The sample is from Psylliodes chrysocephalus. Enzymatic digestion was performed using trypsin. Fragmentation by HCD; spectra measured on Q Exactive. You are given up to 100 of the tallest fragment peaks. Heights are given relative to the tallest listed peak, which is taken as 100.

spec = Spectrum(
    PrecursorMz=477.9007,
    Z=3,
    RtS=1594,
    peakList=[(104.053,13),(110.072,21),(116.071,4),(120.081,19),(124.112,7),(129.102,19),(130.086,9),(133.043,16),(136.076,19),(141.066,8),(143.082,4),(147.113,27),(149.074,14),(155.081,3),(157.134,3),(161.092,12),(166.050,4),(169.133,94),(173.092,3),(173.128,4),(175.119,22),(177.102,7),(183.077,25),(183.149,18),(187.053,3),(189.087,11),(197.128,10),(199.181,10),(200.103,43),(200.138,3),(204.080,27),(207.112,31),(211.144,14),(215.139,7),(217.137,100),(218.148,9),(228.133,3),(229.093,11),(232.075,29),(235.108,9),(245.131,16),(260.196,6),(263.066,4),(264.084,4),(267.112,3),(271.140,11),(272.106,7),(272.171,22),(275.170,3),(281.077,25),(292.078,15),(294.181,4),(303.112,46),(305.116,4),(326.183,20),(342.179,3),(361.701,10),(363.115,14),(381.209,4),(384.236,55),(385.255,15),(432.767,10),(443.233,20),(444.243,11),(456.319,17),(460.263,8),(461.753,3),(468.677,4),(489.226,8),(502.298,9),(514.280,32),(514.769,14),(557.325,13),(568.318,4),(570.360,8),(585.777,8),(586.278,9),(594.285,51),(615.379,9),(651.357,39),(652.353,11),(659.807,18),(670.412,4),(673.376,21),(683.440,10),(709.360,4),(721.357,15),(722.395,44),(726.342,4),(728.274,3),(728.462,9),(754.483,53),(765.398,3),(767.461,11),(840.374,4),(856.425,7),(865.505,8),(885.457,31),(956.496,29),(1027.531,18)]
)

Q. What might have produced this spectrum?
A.
1) IMC[Carbamidomethyl]AAYAHELPR - firm

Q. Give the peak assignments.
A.
- 217.137: a2
- 594.285: y10++
- 303.112: C[Carbamidomethyl]AA internal
- 722.395: y6
- 651.357: y5
- 885.457: y7
- 956.496: y8
- 175.119: y1
- 272.171: y2
- 110.072: immonium H
- 443.233: y7++
- 326.183: y5++
- 136.076: immonium Y
- 1027.531: y9
- 659.807: y11++
- 245.131: b2
- 133.043: immonium C(cam)
- 385.255: y3
- 363.115: MC[Carbamidomethyl]A internal
- 104.053: immonium M
- 361.701: y6++
- 586.278: y10-NH3++ 13C
- 585.777: y10-NH3++
Probable co-eluting peptide: AQALNPLVK/2 at m/z 477.29, with y1 147.113, b2 200.103, b3 271.140, y4 456.319, y5 570.360, y7 754.483